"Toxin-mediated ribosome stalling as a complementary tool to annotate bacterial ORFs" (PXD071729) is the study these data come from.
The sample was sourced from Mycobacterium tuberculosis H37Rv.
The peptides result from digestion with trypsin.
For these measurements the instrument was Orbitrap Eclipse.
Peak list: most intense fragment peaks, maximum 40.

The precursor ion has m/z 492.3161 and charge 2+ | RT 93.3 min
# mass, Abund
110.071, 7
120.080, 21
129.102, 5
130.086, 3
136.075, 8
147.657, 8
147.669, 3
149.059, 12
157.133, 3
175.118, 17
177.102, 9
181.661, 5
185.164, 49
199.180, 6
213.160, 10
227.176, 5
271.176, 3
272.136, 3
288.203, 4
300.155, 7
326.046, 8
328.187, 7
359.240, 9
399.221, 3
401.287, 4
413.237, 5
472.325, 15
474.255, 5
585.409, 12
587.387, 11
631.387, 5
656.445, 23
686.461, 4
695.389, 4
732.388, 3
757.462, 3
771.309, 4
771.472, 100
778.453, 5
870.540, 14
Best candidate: LVDALIALR (99%)
Modified residues: none; Theoretical neutral mass: 982.6175 Da; Error: +0.1 ppm; Intensity explained: 67%; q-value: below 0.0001; Source protein: Antitoxin HigA1 (higA1, P9WJA7); Location: 38-46; Order not shown by the fragments: none
Assignments: 175.12 -> y1, 185.16 -> a2, 199.18 -> internal LI-CO, 213.16 -> b2, 227.18 -> internal LI, 271.18 -> y2-NH3, 288.20 -> y2, 300.16 -> internal DAL, 328.19 -> b3, 359.24 -> y3, 399.22 -> b4, 413.24 -> internal DALI, 472.33 -> y4, 585.41 -> y5, 656.45 -> y6, 771.47 -> y7, 870.54 -> y8